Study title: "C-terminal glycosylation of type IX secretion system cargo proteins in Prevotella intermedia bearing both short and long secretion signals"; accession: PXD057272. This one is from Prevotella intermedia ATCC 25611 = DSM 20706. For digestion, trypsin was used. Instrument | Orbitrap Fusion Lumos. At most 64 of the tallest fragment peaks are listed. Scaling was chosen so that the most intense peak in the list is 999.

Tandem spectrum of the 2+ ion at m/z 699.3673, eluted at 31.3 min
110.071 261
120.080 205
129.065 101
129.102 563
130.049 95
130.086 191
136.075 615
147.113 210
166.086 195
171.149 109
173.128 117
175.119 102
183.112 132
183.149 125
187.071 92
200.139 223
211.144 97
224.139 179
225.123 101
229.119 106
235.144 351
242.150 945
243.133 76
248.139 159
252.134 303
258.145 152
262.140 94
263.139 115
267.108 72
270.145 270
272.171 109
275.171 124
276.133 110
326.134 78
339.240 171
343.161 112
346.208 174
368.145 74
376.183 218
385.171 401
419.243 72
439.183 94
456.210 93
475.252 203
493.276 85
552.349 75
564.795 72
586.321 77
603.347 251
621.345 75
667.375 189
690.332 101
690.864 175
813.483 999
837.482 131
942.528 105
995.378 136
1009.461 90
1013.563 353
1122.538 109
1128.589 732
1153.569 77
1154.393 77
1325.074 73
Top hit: [Acetyl]-NIDAEPIKVNDK (prob. 75%)
Peaks accounted for: 147.113 is y1, 262.140 is y2, 376.183 is y3, 475.252 is y4, 603.347 is y5, 813.483 is y7, 942.528 is y8, 1013.563 is y9, 1128.589 is y10, 564.795 is y10++, 621.345 is y11++, 270.145 is b2, 385.171 is b3, 456.210 is b4, 129.102 is y1-H2O, 130.086 is y1-NH3, 586.321 is y5-NH3, 252.134 is b2-H2O, 368.145 is b3-NH3, 439.183 is b4-NH3, 129.065 is a1, 242.150 is a2, 183.149 is int(PI-CO), 187.071 is int(DA), 211.144 is int(PI), 229.119 is int(ID), 339.240 is int(PIK), 552.349 is int(PIKVN), 667.375 is int(PIKVND)